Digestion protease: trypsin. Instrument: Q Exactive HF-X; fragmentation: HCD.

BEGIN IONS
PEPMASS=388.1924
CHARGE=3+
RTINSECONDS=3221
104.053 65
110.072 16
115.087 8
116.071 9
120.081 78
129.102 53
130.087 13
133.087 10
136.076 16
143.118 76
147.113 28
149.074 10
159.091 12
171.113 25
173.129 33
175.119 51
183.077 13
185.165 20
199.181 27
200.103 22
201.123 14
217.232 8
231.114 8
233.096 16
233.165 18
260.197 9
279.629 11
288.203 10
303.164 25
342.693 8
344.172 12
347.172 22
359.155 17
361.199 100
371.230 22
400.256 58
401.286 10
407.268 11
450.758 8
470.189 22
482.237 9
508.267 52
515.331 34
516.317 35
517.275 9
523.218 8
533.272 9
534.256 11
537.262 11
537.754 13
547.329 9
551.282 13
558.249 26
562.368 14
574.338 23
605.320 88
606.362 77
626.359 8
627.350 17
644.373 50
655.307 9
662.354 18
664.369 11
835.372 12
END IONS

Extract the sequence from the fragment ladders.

For precursor m/z 388.1924 and charge 3+: neutral mass 1161.555 Da.

y series, read from the C-terminus, beginning at water plus a proton (19.018):
y1 175.119: +156.101 = R
y2 361.199: +186.080 = W
y3 508.267: +147.068 = F
y4 605.320: +97.053 = P
y6 835.372: +230.052 = tentatively D + D
Taking the last y ion from MH+ leaves 327.19 = a gap that this step does not resolve

Start at 1.007 (a proton) and follow the b series from the N-terminus:
b2 200.103: +199.096 = a gap that may be A + Q (this step gives no order)
b ion 558.249: +358.146 = a gap that this step does not resolve
b ion 655.307: +97.058 = P
Gap between the last b ion and the whole peptide (MH+, less water): 489.25 = a gap that this step does not resolve

From b 200.103, y 835.372 and the neutral mass: 128.09 = K

Reading, N- to C-terminus: [gap 199.096]K[gap 230.052]PFWR (unresolved stretches are given as masses).

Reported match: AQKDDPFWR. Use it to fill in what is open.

199.096: AQ, 199.096 by calculation
230.052: DD, 230.054 by calculation
The whole peptide comes to 1161.557 Da, against 1161.555 measured.

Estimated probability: 99%
Labelled peaks: 175.119 (y1); 361.199 (y2); 508.267 (y3); 605.320 (y4); 303.164 (y4²⁺); 835.372 (y6); 482.237 (y7²⁺); 200.103 (b2); 558.249 (b5); 279.629 (b5²⁺); 655.307 (b6); 344.172 (y2-NH3); 537.262 (y8-H2O²⁺); 537.754 (y8-NH3²⁺); 183.077 (b2-NH3); 359.155 (KDD internal); 120.081 (Imm-F); 159.091 (Imm-W)